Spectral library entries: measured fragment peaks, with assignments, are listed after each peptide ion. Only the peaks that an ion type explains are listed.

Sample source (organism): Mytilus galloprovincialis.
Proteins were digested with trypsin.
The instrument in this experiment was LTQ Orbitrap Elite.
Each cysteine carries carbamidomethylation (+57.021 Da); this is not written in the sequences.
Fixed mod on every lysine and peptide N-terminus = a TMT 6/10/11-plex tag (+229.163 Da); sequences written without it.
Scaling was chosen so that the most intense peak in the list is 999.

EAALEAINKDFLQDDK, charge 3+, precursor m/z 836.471
102.055 | 94 <immonium E>
120.081 | 137 <immonium F>
230.170 | 999 <intact tag>
331.218 | 109 <a1>
359.215 | 242 <b1>
376.276 | 652 <y1>
402.257 | 147 <a2>
430.252 | 369 <b2>
491.303 | 330 <y2>
501.286 | 409 <b3>
606.330 | 196 <y3>
614.377 | 184 <b4>
734.388 | 210 <y4>
743.416 | 188 <b5>
814.449 | 337 <b6>
887.510 | 136 <b12++>
927.539 | 166 <b7>
994.540 | 227 <y6>
1009.061 | 189 <b14++>
How sure: confident

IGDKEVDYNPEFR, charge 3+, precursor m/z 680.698
120.081 | 162 <immonium F>
136.076 | 194 <immonium Y>
158.092 | 118 <y1-NH3>
175.119 | 465 <y1>
230.170 | 974 <intact tag>
305.161 | 148 <y2-NH3>
315.258 | 121 <a1>
322.188 | 602 <y2>
343.254 | 117 <b1>
515.303 | 394 <b3>
531.256 | 75 <y4-NH3>
548.282 | 258 <y4>
550.834 | 66 <b6++>
645.302 | 99 <y5-NH3>
746.904 | 107 <b9++>
825.387 | 999 <y6>
940.415 | 177 <y7>
1039.476 | 358 <y8>
How sure: confident